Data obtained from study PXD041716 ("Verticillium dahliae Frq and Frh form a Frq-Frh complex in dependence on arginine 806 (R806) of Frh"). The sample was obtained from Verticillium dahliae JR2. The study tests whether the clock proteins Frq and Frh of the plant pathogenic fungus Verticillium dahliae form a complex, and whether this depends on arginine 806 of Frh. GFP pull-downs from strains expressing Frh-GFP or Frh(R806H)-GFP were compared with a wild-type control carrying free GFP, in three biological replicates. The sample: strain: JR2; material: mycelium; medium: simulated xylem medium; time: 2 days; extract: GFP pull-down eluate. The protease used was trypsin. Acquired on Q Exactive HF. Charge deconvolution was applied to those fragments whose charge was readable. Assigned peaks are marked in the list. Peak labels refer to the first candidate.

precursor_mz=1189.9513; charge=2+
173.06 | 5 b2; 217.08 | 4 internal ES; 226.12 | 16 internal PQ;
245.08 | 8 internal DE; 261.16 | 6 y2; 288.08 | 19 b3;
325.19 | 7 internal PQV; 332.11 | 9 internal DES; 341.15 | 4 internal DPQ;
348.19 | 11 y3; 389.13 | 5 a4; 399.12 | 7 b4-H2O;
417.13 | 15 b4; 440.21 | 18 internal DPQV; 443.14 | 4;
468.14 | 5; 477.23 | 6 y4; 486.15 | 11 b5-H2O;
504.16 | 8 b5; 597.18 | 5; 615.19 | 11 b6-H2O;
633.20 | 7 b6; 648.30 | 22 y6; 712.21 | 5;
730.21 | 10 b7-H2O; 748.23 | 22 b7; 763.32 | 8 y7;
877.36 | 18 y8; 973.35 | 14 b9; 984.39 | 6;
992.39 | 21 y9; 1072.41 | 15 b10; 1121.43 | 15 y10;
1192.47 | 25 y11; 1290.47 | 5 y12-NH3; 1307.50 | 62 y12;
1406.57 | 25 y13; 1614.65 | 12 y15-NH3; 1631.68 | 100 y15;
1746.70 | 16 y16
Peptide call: N(+0.98)GDESEDPQVDAEDNDGNESNK
Posterior probability: 98%
Theoretical neutral mass: 2377.8902 Da
Intensity explained: 96%
Cleavages seen: 17 of 21
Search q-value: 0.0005
Order taken from the database: N1-G2, P8-Q9, G17-N18, N21-K22